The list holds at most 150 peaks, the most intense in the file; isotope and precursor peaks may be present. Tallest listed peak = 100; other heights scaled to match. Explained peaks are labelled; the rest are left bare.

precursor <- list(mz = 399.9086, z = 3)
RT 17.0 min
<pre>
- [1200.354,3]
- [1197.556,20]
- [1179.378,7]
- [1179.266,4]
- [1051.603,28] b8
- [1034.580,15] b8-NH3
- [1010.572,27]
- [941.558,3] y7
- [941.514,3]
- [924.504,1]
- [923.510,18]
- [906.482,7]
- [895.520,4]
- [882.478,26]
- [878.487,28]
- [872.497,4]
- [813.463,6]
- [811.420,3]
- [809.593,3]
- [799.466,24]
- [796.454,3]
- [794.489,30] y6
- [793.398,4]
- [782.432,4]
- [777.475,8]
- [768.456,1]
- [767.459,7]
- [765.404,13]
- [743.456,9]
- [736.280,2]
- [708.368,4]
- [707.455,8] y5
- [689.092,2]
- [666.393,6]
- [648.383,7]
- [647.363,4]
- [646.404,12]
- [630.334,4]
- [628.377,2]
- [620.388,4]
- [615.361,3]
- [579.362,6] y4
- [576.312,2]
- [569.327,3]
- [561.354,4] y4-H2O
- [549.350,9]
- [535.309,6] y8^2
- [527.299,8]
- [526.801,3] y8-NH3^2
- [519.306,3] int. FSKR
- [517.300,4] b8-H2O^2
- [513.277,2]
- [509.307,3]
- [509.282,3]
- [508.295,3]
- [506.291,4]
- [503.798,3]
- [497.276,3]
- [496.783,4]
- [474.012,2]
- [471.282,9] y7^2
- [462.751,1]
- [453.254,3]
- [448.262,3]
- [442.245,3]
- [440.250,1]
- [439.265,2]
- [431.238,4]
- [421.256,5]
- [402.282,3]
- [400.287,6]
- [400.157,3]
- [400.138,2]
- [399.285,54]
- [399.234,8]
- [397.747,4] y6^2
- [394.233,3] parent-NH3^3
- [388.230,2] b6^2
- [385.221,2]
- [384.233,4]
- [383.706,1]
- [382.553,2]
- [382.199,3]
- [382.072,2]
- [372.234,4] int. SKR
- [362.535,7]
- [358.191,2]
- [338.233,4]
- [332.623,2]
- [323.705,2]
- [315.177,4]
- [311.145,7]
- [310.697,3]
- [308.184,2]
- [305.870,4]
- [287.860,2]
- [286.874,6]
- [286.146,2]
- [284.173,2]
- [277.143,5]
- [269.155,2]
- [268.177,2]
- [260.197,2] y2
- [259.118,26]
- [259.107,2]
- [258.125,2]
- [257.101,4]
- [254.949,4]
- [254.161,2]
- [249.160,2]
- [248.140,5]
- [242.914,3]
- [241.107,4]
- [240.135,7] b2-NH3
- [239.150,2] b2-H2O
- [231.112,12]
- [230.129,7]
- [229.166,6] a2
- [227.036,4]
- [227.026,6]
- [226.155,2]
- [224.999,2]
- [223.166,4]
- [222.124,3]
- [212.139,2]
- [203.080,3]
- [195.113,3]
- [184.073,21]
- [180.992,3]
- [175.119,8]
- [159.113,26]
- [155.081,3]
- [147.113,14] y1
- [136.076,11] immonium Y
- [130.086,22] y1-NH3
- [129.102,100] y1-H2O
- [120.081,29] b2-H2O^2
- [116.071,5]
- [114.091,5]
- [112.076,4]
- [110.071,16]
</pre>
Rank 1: KQFSKRYLK
Confidence: 99%
Chemical formula: C56H92N16O13
Theoretical neutral mass: 1196.7030 Da
Mass error: +0.8 ppm
Matched intensity: 32%
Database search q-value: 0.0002
Order taken from the database: none

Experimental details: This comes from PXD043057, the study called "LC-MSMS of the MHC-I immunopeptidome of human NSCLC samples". Taxon: Homo sapiens. Sample details: material: lung tumor tissue; clinical group: non-small cell lung carcinoma; extract: MHC class I immunoprecipitation (W6/32), eluted peptides. Enzyme field: none; sample not digested. The spectra were recorded on orbitrap.